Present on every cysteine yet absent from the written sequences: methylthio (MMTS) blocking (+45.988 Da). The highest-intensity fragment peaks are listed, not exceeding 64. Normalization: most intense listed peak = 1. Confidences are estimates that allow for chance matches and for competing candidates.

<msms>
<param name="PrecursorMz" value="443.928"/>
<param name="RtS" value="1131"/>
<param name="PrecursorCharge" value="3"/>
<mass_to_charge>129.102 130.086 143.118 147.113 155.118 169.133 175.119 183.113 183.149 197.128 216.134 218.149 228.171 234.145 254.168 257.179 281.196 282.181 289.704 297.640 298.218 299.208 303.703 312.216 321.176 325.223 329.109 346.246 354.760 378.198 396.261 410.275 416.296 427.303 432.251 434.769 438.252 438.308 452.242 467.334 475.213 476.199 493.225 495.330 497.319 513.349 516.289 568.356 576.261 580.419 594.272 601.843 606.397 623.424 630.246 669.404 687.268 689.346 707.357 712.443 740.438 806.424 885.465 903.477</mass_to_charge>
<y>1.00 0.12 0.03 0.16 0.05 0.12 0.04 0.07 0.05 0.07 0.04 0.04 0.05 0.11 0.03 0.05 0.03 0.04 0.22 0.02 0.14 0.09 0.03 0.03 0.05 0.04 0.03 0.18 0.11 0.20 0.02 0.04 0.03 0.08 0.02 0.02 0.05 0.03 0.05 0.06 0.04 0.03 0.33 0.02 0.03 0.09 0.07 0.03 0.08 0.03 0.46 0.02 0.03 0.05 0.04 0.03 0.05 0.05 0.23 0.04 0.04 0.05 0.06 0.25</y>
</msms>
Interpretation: KAVKPVLTN(deam)GSSK
Chance of being right: 99%
Molecular formula: C58H104N16O19
Theoretical neutral mass: 1328.7664 Da
Intensity explained: 74%
Cleavages seen: 10 of 12
Order not fixed by the main ion series: K1-V3
Ion assignments: 129.102 (y1-H2O), 130.086 (y1-NH3), 147.113 (y1), 169.133 (int. PV-CO), 183.113 (b2-NH3), 197.128 (int. PV), 216.134 (y2-H2O), 228.171 (int. VK), 234.145 (y2), 254.168 (b5-NH3++), 281.196 (b3-H2O), 282.181 (b3-NH3), 297.640 (y6++), 299.208 (b3), 303.703 (b6-NH3++), 312.216 (b6++), 321.176 (y3), 325.223 (int. VKP), 378.198 (y4), 396.261 (int. AVKP), 410.275 (b4-NH3), 427.303 (b4), 438.252 (parent-NH3+++), 438.308 (int. KPVL), 452.242 (y9++), 475.213 (y5-H2O), 476.199 (y5-NH3), 493.225 (y5), 516.289 (y10++), 576.261 (y6-H2O), 594.272 (y6), 606.397 (b6-NH3), 623.424 (b6), 689.346 (y7-H2O), 707.357 (y7), 806.424 (y8), 885.465 (y9-H2O), 903.477 (y9)

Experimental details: Origin (species): Marchantia polymorpha. Peptides were generated by digestion with trypsin. Instrument: Orbitrap Exploris 480; fragmentation: HCD.